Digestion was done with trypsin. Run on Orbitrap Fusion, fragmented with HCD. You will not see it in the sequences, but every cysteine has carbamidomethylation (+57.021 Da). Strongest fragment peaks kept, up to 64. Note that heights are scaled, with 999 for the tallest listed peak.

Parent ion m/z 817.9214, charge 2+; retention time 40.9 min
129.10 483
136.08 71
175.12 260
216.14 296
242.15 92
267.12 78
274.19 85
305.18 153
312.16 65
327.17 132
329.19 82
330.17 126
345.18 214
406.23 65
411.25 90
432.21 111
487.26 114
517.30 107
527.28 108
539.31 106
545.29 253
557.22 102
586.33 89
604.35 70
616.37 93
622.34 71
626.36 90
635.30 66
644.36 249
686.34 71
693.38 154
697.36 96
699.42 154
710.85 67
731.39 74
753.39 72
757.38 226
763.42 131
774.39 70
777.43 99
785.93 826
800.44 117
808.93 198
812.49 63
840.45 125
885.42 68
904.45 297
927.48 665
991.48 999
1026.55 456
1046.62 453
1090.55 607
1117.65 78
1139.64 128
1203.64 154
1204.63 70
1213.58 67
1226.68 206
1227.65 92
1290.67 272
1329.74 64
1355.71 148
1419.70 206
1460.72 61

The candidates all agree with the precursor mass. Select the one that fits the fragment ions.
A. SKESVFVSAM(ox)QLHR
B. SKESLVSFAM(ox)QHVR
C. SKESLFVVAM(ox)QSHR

Choice B, SKESLVSFAM(ox)QHVR.

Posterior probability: 0.99
Fragment ions: 175.12 (y1), 216.14 (b2), 274.19 (y2), 327.17 (b3-H2O), 330.17 (internal-ESL), 345.18 (b3), 411.25 (y3), 432.21 (b4), 517.30 (a5), 527.28 (b5-H2O), 539.31 (y4), 545.29 (b5), 616.37 (a6), 626.36 (b6-H2O), 644.36 (b6), 686.34 (y5), 693.38 (y6-CH4SO), 731.39 (b7), 757.38 (y6), 785.93 (precursor-CH4SO++), 808.93 (precursor-H2O++), 840.45 (y7-CH4SO), 904.45 (y7), 927.48 (y8-CH4SO), 991.48 (y8), 1026.55 (y9-CH4SO), 1090.55 (y9), 1139.64 (y10-CH4SO), 1203.64 (y10), 1290.67 (y11), 1355.71 (y12-CH4SO), 1419.70 (y12), 1460.72 (b13)